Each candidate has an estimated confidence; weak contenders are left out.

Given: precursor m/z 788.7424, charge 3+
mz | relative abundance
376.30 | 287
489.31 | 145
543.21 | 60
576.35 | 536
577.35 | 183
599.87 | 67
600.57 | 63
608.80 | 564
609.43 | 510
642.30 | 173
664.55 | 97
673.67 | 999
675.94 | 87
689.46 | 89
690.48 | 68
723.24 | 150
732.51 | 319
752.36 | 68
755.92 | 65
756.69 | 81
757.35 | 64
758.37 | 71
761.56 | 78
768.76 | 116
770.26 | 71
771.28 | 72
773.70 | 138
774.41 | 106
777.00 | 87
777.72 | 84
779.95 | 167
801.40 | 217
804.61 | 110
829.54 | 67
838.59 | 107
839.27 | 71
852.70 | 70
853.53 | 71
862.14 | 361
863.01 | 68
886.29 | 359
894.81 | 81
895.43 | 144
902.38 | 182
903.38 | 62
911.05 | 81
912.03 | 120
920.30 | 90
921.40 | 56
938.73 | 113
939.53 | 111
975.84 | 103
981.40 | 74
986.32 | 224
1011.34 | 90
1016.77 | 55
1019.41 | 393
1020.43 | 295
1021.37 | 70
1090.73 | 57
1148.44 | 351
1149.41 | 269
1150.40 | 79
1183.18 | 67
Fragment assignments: 376.30: y1 +K[+229.1629] | 489.31: y2 +L | 576.35: y3 +S | 689.46: y4 +I | 608.80: y9++ | 673.67: y10++ +E | 723.24: y11++ +V | 804.61: y12++ +Y | 862.14: y13++ +D | 975.84: y15++ +QV | 1011.34: y16++ +A | 543.21: b5 | 642.30: b6 +V | 757.35: b7 +D | 920.30: b8 +Y | 1019.41: b9 +V | 1148.44: b10 +E | 838.59: b15++ | 894.81: b16++ +I | 938.73: b17++ +S | 599.87: y9-H2O++ | 902.38: b8-H2O | 577.35: y3 isotope | 921.40: b8 isotope | 1020.43: b9 isotope | 1149.41: b10 isotope
Likeliest peptide: DDIAQVDYVEPSQNTISLK[+229.1629] (firm)
PTMs: a TMT 6/10/11-plex tag on K19 | Elemental formula: C100[13C]4H167N24[15N]O37 | Theoretical neutral mass: 2363.2059 Da | Mass error: -0.2 ppm | Share of listed intensity explained: 57% | Backbone bonds with an ion: 12 of 18 | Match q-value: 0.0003 | Protein's organism: Homo sapiens | Precursor neutral mass: 2363.205 Da | Order not shown by the fragments: D1-I3, P11-T15

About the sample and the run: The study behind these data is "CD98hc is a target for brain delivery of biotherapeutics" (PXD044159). The origin of the sample is Homo sapiens. Protein digestion was performed with trypsin. The spectra come from Orbitrap Fusion, and fragmentation was by CID. Fragment masses are of low resolution, good to about 0.5 m/z.